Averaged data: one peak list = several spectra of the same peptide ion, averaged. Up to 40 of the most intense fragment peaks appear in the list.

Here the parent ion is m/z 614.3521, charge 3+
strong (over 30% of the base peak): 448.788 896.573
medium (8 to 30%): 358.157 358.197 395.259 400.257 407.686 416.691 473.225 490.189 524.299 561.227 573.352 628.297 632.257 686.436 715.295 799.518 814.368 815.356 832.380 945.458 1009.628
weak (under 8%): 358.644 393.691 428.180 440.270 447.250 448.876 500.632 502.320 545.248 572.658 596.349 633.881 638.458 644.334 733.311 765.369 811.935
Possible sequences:
  WTDSAATVLPILAELLK	confident
PTMs: none
Chemical formula: C86H141N19O25
Intensity explained: 68%
Bonds covered: 10 of 16
Explained peaks: 502.320: y4, 573.352: y5, 686.436: y6, 799.518: y7, 400.257: y7²⁺, 896.573: y8, 448.788: y8²⁺, 1009.628: y9, 490.189: b4, 561.227: b5, 632.257: b6, 733.311: b7, 832.380: b8, 945.458: b9, 440.270: y8-NH3²⁺, 715.295: b7-H2O, 814.368: b8-H2O, 395.259: PILA internal, 524.299: PILAE internal

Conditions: The sample originates from Zea mays. For these spectra the fragmentation method was CID.